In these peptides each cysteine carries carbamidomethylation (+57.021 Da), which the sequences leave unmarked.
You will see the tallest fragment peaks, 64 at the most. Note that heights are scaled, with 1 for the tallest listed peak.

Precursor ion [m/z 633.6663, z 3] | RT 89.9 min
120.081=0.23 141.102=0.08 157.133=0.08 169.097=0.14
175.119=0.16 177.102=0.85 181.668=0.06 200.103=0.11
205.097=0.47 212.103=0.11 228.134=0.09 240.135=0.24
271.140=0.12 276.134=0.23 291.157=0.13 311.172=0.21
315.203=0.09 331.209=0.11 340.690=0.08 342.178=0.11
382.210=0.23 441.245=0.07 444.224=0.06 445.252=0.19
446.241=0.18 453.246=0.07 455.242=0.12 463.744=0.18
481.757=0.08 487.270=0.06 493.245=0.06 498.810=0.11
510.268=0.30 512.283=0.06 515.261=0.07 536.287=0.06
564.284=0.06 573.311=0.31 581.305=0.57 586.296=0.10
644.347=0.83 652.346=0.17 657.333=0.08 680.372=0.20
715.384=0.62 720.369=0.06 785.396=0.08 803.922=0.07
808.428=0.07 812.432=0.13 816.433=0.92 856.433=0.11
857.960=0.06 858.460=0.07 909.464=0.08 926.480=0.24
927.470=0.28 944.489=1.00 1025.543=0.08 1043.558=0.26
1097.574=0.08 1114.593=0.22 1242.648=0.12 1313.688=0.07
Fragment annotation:
- 175.119: y1 +R
- 331.209: y3 +GV
- 445.252: y4 +N
- 573.311: y5 +Q
- 644.347: y6 +A
- 715.384: y7 +A
- 816.433: y8 +T
- 944.489: y9 +Q
- 1043.558: y10 +V
- 1114.593: y11 +A
- 1242.648: y12 +Q
- 1313.688: y13 +A
- 812.432: y17(2+)
- 205.097: b2 +GF
- 276.134: b3 +A
- 444.224: b5 +PA
- 515.261: b6 +A
- 586.296: b7 +A
- 657.333: b8 +A
- 785.396: b9 +Q
- 856.433: b10 +A
- 926.480: y9-18
- 927.470: y9-17
- 463.744: y9-18(2+)
- 1025.543: y10-18
- 1097.574: y11-17
- 803.922: y17-17(2+)
- 177.102: a2
- 487.270: a6
- 141.102: AP-28 internal
- 169.097: AP internal
- 200.103: AQ internal
- 228.134: VQ internal
- 240.135: APA internal
- 271.140: AAQ internal
- 311.172: APAA internal
- 342.178: AAAQ internal
- 382.210: PAAAA internal
- 510.268: PAAAAQ internal
- 120.081: imm. F
Leading candidate: GFAPAAAAQAVQTAAQNGVR (prob. 99%)
PTMs: none
Molecular formula: C81H131N27O26
Monoisotopic mass: 1897.9759 Da
Mass error: +0.6 ppm
Bonds covered: 16 of 19
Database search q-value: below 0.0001
Protein's organism: Mycobacterium tuberculosis
Measured neutral mass: 1897.977 Da
Order taken from the database: G1-F2, P4-A5, G18-V19

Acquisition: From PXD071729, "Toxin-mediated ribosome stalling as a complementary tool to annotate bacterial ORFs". Origin (species): Mycobacterium tuberculosis H37Rv. Cultures induced with anhydrotetracycline 36 h, labelled with azidohomoalanine 12 h; newly synthesized proteins captured on alkyne click-chemistry resin, on-column trypsin digestion; label-free LC-MS/MS on Orbitrap Eclipse. Proteins were digested with trypsin. The data come from Orbitrap Eclipse.